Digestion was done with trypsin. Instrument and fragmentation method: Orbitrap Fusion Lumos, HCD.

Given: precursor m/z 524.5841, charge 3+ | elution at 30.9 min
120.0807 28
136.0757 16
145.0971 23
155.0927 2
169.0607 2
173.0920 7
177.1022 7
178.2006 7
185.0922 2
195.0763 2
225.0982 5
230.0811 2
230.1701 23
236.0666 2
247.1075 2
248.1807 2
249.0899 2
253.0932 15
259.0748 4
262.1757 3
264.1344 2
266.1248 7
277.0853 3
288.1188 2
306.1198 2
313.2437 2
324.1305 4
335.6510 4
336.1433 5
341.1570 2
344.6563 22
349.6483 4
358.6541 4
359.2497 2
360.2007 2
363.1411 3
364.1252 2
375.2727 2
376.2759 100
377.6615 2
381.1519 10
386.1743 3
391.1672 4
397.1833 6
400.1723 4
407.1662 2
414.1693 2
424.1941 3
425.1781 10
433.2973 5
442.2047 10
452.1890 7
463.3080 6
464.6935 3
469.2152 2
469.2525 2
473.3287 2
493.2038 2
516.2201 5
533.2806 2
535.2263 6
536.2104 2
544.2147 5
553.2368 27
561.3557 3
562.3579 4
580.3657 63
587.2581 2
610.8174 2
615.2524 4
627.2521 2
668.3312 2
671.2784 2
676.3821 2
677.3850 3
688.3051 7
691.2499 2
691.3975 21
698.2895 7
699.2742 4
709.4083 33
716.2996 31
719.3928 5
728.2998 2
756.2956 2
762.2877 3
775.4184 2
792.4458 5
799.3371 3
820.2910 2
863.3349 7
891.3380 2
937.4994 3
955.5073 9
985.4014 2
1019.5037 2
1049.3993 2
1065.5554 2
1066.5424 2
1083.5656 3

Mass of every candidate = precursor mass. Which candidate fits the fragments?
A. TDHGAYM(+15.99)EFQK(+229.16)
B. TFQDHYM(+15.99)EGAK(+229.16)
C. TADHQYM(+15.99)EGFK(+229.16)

C; TADHQYM(+15.99)EGFK(+229.16).

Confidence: confident, 99%
Identified fragments: 120.0807 imm. F, 136.0757 imm. Y, 145.0971 a2, 173.0920 b2, 225.0982 internal DH-CO, 230.1701 tag ion, 249.0899 internal M(+15.99)E-CO, 253.0932 internal DH, 259.0748 internal M(+15.99)E-H2O, 262.1757 y2++, 266.1248 internal HQ, 277.0853 internal M(+15.99)E, 288.1188 b3, 324.1305 internal ADH, 349.6483 b6-H2O++, 358.6541 b6++, 359.2497 y1-NH3, 376.2759 y1, 381.1519 internal DHQ, 397.1833 a4, 407.1662 b4-H2O, 425.1781 b4, 452.1890 internal ADHQ, 535.2263 b5-H2O, 536.2104 b5-NH3, 544.2147 internal DHQY, 553.2368 b5, 562.3579 y3-H2O, 580.3657 y3, 688.3051 a6, 691.3975 y4-H2O, 698.2895 b6-H2O, 699.2742 b6-NH3, 709.4083 y4, 716.2996 b6, 792.4458 y5-CH4SO, 799.3371 b7-CH4SO, 863.3349 b7, 955.5073 y6-CH4SO, 985.4014 b9-CH4SO, 1019.5037 y6, 1049.3993 b9, 1083.5656 y7-CH4SO